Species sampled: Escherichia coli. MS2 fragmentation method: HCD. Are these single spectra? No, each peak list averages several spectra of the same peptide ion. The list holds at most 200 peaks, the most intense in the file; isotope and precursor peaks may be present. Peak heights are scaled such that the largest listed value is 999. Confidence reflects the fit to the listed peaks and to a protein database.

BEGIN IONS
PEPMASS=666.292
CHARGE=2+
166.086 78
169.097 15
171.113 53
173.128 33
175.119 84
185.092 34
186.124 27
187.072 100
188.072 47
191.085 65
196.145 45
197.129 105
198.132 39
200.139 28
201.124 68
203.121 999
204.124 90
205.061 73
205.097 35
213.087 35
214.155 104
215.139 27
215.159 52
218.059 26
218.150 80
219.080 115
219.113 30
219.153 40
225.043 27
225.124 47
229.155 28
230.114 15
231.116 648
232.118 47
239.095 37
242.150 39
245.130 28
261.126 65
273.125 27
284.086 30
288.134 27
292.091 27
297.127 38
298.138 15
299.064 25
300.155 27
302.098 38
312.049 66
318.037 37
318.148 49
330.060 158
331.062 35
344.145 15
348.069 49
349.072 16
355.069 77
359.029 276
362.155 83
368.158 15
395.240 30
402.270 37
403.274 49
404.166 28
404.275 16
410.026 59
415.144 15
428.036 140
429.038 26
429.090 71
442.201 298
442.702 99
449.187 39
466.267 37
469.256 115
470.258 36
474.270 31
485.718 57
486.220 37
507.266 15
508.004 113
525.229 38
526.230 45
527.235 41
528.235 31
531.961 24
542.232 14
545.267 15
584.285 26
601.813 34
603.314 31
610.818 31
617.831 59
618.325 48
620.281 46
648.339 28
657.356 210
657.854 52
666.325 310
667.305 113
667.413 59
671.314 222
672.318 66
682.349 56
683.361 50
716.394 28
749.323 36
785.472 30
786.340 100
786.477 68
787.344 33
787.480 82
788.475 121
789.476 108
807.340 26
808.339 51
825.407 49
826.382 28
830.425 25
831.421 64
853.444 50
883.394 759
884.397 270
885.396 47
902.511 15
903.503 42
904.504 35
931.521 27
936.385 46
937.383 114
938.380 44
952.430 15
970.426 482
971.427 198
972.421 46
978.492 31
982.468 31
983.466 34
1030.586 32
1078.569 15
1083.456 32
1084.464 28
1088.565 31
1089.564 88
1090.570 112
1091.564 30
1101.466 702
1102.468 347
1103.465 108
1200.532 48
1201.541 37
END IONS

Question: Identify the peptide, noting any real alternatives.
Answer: MVMSPDSDFFR (confidence 99%)

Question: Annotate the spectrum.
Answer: 175.119 = y1+ | 185.092 = int(SP) | 191.085 = int(MS-CO) | 203.121 = a2+ | 204.124 = a2+ isotope | 213.087 = int(PD) | 219.080 = int(MS) | 231.116 = b2+ | 232.118 = b2+ isotope | 318.148 = int(VMS) | 344.145 = b3-H2O+ | 362.155 = b3+ | 415.144 = int(PDSD) | 442.201 = y7++ | 442.702 = y7++ isotope | 449.187 = b4+ | 469.256 = y3+ | 470.258 = y3+ isotope | 485.718 = y8++ | 486.220 = y8++ isotope | 542.232 = y9-H2O++ | 584.285 = y4+ | 671.314 = y5+ | 672.318 = y5+ isotope | 786.340 = y6+ | 787.344 = y6+ isotope | 883.394 = y7+ | 884.397 = y7+ isotope | 885.396 = y7+ 2nd isotope | 970.426 = y8+ | 971.427 = y8+ isotope | 972.421 = y8+ 2nd isotope | 1083.456 = y9-H2O+ | 1084.464 = y9-H2O+ isotope | 1101.466 = y9+ | 1102.468 = y9+ isotope | 1103.465 = y9+ 2nd isotope | 1200.532 = y10+ | 1201.541 = y10+ isotope

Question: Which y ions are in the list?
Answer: y1, y3, y4, y5, y6, y7, y8, y9 and y10.

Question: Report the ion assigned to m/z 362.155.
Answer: The identity of the m/z 362.155 peak is b3+: the first 3 residues (MVM), charge 1+.

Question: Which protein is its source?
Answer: Modulator of FtsH protease HflC (hflC, P0ABC3), residues 314 to 324.